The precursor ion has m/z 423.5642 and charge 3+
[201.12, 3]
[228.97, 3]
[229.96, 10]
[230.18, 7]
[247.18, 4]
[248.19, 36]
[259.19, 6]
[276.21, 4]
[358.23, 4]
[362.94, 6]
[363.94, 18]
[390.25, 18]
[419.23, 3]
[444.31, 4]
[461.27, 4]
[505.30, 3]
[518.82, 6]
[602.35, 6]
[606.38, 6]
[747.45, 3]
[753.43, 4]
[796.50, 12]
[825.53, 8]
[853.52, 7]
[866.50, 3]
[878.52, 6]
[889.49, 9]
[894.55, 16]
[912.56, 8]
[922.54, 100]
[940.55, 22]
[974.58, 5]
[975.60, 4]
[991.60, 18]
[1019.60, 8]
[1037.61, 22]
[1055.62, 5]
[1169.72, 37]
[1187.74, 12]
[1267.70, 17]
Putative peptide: ISSDLDGHPVPK[Label:2H(4)], 85%
Formula: C55H85[2H]4N15O19; Calculated mass: 1267.6710 Da; Mass error: -0.2 ppm; Bonds covered: 5 of 11; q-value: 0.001; Taxon: Homo sapiens; Observed mass: 1267.671 Da
Peaks accounted for: 201.12: b2+; 230.18: y2-H2O+; 248.19: y2+; 444.31: y4+; 753.43: y7+; 866.50: y8+

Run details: organism=Homo sapiens. Digestion of the proteins employed trypsin. What were the spectra measured on? Q Exactive HF-X. Note that fragments of known charge are reported as if singly charged.